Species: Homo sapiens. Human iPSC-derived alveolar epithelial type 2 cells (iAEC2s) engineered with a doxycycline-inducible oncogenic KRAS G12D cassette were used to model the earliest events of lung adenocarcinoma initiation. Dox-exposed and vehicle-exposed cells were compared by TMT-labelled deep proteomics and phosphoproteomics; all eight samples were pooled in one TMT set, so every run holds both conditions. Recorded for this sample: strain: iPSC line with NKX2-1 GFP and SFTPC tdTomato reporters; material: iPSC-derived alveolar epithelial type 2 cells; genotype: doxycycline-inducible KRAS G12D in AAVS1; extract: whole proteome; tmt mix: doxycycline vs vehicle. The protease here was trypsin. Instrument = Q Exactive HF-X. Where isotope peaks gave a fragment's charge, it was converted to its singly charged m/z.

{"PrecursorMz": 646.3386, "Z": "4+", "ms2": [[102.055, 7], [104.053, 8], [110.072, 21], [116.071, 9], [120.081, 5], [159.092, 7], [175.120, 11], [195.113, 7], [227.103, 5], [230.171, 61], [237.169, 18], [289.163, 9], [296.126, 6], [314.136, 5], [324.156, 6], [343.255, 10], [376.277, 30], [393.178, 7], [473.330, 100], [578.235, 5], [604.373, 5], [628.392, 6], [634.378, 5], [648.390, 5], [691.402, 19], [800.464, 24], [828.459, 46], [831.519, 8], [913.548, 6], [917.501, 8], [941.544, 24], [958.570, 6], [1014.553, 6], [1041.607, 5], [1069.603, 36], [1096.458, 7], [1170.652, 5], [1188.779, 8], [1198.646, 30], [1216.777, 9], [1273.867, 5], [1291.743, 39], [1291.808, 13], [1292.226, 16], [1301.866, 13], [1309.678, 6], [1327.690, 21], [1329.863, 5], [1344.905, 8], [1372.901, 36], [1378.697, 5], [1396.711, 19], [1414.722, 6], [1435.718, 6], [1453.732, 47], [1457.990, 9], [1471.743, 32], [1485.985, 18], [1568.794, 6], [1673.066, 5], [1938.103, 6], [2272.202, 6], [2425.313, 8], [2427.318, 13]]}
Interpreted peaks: y1 at 376.277, y2 at 473.330, y2++ at 237.169, y3 at 604.373, y6 at 917.501, y7 at 1014.553, b1 at 343.255, b3 at 634.378, b4 at 691.402, b5 at 828.459, b6 at 941.544, b7 at 1069.603, b8 at 1198.646, b9 at 1327.690, b10 at 1414.722, b11 at 1471.743, b12 at 1568.794, b9-H2O at 1309.678, b10-H2O at 1396.711, b11-H2O at 1453.732, a5 at 800.464, a6 at 913.548, a7 at 1041.607, a8 at 1170.652, int. PP at 195.113, int. PE at 227.103, int. PES-H2O at 296.126, int. PES at 314.136, int. PPE at 324.156, immonium E at 102.055, immonium M at 104.053, immonium H at 110.072, whole tag at 230.171
Proposed peptide: (+229.16)-LYQGHLQEESGPPPESMPK(+229.16)
Est. probability: 0.99
Modifications: a TMT 6/10/11-plex tag on the N-terminus and a TMT 6/10/11-plex tag on K19
Molecular formula: C109[13C]8H182N26[15N]2O35S
Calculated mass: 2581.3252 Da
Precursor mass error: +0.0 ppm
Share of listed intensity explained: 67%
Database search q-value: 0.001
Measured neutral mass: 2581.325 Da
Residues whose order the peaks leave open: Y2-Q3, P14-S16